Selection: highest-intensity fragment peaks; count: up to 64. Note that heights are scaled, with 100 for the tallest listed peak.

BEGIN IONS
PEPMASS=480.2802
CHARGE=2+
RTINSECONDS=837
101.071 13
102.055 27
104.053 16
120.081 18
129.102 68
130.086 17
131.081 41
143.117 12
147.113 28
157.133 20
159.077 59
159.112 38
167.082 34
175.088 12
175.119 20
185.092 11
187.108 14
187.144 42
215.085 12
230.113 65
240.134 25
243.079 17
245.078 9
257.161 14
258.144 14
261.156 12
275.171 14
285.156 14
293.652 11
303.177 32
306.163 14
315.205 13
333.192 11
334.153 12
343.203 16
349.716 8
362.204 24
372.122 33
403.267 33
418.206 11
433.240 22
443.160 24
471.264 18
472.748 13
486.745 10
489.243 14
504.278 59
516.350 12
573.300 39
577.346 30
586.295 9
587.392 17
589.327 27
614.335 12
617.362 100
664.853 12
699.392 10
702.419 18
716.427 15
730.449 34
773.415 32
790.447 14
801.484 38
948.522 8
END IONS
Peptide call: SAAIIAATGGK [99%]
Mods: none
Calculated mass: 958.5447 Da
Error: +1.1 ppm
Backbone bonds with an ion: 8 of 10
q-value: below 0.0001
Organism: Akkermansia muciniphila
Order not fixed by the main ion series: S1-A2
Marked peaks:
  129.102 y_1-H2O
  130.086 y_1-NH3
  131.081 a_2
  147.113 y_1
  159.077 b_2
  187.108 y_2-NH3
  230.113 b_3
  261.156 y_3
  362.204 y_4
  433.240 y_5
  504.278 y_6
  617.362 y_7
  730.449 y_8
  801.484 y_9

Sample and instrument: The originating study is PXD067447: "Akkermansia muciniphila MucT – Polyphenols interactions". Derived from Akkermansia muciniphila ATCC BAA-835. Experimental condition: strain: MucT (ATCC BAA-835); material: cells; medium: basal medium; treatment: vehicle control; time: 12 h. Protein cleavage by trypsin. Mass spectrometer: Orbitrap Exploris 480. Fragmentation method: HCD.